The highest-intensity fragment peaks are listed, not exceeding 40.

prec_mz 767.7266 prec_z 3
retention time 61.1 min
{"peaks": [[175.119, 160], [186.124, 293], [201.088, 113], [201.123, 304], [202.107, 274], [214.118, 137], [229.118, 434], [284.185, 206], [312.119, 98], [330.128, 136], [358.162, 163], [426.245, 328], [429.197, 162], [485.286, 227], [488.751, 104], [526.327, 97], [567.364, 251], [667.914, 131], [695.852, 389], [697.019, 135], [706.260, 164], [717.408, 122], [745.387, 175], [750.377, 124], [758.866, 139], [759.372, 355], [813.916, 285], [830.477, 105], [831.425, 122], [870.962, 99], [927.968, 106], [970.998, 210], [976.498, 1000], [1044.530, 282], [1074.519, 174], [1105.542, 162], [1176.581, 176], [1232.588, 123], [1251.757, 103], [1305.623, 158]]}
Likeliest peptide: NVFSNLHVPEDRPGWHGAIR
How sure: strong, 90%
Alternative assignments: none in contention
Modifications: none | Calculated mass: 2300.1563 Da | Precursor mass error: +0.7 ppm | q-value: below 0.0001 | Protein: Polypeptide N-acetylgalactosaminyltransferase 4 (Galnt4, O08832) | Location: 430-449 | Species: Mus musculus | Measured neutral mass: 2300.158 Da | Order taken from the database: N1-V2, S4-L6, P9-I19
Peak assignments:
y1: 175.119
y12²⁺: 695.852
y13²⁺: 745.387
y14²⁺: 813.916
y17²⁺: 970.998
y18²⁺: 1044.530
b2: 214.118
a2: 186.124
Probably mixed in: VEEAEPEEFVVEK, 2+, precursor 767.37. Ions: b2 229.118, b3 358.162, b4 429.197, y8 976.498, y9 1105.542, y10 1176.581, y11 1305.623

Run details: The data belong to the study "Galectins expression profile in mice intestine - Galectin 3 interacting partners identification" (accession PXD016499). The material is from Mus musculus. Conditions of this sample: strain: C57BL/6; material: jejunum enterocytes. Proteins were subjected to digestion with trypsin. For these spectra the fragmentation method was HCD.